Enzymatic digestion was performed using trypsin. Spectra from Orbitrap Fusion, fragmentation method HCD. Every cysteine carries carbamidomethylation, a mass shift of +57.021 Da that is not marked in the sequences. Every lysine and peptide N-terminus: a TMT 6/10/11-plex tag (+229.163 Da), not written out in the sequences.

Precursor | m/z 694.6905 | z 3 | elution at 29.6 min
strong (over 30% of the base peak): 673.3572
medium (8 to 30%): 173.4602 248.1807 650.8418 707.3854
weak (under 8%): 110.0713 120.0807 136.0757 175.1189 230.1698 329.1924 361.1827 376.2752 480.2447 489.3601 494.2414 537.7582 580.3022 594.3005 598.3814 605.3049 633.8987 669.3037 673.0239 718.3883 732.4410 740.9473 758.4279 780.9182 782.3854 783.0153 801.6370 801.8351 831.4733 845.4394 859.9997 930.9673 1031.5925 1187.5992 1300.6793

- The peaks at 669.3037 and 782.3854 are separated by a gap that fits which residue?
  Subtraction gives 113.0817, which matches the residue mass of leucine or isoleucine (L/I) (113.0841).

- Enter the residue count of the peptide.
  The peptide has 15 residues.

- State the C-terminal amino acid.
  Arginine, i.e. R.

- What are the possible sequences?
  1. DRPMEESLLLFEAM(ox)R	confident, 99%

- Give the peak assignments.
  [(120.0807, "immonium F"), (175.1189, "y1"), (230.1698, "whole tag"), (329.1924, "y3-CH4SO"), (494.2414, "b6 2+"), (537.7582, "b7 2+"), (594.3005, "b8 2+"), (605.3049, "y5-CH4SO"), (650.8418, "b9 2+"), (669.3037, "y5"), (673.3572, "precursor-CH4SO 3+"), (707.3854, "b10 2+"), (718.3883, "y6-CH4SO"), (780.9182, "b11 2+"), (782.3854, "y6"), (831.4733, "y7-CH4SO"), (845.4394, "b12 2+"), (1031.5925, "y9-CH4SO"), (1187.5992, "b8"), (1300.6793, "b9")]